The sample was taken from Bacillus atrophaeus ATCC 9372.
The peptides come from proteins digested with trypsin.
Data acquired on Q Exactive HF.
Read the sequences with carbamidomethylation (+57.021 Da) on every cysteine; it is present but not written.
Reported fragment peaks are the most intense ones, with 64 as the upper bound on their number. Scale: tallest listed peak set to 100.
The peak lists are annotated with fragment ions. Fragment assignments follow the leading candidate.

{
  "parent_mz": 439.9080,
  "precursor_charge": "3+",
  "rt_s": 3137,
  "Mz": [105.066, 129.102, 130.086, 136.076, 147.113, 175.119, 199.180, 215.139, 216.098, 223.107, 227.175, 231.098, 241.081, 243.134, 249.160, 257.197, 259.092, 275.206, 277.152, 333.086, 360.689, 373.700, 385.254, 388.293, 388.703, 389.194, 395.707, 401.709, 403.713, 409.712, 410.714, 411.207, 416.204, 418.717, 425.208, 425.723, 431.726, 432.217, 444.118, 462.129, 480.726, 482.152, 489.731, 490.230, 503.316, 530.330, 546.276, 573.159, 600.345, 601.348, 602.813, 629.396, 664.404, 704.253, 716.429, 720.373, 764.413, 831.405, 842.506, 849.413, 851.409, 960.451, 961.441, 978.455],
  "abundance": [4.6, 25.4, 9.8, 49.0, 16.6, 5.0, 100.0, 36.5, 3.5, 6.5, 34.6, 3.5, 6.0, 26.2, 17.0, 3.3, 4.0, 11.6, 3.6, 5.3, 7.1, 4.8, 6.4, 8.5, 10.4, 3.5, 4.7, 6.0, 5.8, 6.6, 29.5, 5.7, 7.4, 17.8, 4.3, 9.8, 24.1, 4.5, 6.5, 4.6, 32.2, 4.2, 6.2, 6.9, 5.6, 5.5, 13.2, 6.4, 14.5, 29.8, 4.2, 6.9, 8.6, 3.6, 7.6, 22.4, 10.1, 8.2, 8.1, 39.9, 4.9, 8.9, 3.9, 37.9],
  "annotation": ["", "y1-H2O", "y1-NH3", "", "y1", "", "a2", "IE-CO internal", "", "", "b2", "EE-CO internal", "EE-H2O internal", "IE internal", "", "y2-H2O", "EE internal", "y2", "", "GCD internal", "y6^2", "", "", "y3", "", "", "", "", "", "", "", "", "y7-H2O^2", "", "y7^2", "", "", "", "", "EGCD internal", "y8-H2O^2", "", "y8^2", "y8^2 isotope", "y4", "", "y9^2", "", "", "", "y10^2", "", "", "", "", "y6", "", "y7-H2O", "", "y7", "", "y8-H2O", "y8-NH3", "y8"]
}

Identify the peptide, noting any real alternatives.
LLIEEGCDIKK
Confidence: confident, 99%